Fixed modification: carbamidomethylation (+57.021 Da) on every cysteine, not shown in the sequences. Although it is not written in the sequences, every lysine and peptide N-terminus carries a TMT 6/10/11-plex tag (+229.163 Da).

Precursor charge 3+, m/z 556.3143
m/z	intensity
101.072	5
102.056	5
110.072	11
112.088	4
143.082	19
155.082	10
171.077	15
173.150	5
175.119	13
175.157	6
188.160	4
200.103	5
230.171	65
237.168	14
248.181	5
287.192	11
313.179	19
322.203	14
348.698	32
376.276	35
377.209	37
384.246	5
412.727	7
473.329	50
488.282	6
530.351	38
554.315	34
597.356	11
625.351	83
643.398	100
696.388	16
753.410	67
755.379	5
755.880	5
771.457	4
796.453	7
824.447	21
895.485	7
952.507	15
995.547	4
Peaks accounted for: y1 +K 376.28, y3 +PG 530.35, b5 753.41, b6 +A 824.45, b7 +A 895.49, b8 +G 952.51, a6 796.45, internal AAG 200.10, imm. Q 101.07, intact tag 230.17
Matches:
1) NSQPPAAGGQPGK: 0.80
2) NSQPPAAGGQGPK: 0.05
These differ by one swap of neighbours.

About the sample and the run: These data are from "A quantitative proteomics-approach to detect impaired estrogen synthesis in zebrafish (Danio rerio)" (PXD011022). The sample was sourced from Danio rerio. Cleavage enzyme: trypsin. Which instrument? Q Exactive.